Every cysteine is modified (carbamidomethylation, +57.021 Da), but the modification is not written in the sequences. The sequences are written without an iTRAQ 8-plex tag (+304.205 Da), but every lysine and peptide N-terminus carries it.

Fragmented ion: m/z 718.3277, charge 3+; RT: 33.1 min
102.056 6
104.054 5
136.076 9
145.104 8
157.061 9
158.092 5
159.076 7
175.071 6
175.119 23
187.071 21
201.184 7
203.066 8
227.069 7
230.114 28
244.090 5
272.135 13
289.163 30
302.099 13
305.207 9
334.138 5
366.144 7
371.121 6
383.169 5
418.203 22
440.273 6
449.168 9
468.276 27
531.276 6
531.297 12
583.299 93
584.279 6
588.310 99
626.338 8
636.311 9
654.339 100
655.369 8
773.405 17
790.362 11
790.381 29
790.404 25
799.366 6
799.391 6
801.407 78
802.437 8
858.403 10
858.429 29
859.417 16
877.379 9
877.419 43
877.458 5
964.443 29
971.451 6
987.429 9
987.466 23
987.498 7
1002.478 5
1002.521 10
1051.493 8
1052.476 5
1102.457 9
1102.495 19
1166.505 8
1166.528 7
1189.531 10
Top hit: YDAFGEDSSSAMGIENR
Confidence in the match: 99%
Formula: C83[13C]7H137N24[15N]O34S
Calculated monoisotopic mass: 2151.9686 Da
Matched intensity: 76%
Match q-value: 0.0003
Source protein: Nop domain-containing protein (NOP58, A0ABI7ZJD9)
Taxon: Felis catus
Precursor neutral mass: 2151.961 Da
Order taken from the database: A11-M12
Assigned peaks: 102.056 [Imm-E], 104.054 [Imm-M], 136.076 [Imm-Y], 157.061 [SS-18 internal], 158.092 [y1-17], 159.076 [SA internal], 175.071 [SS internal], 175.119 [y1], 187.071 [DA internal], 203.066 [DS internal], 272.135 [y2-17], 289.163 [y2], 302.099 [GED internal], 334.138 [DAF internal], 418.203 [y3], 440.273 [a1], 449.168 [FGED internal], 468.276 [b1], 531.297 [y4], 583.299 [b2], 588.310 [y5], 626.338 [a3], 654.339 [b3], 790.381 [y7], 801.407 [b4], 858.429 [b5], 859.417 [y8-18], 877.419 [y8], 964.443 [y9], 987.466 [b6], 1051.493 [y10], 1102.495 [b7], 1166.505 [y11], 1189.531 [b8]

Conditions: Species: Felis catus. Proteins were cut into peptides with trypsin. Spectra from TripleTOF 5600.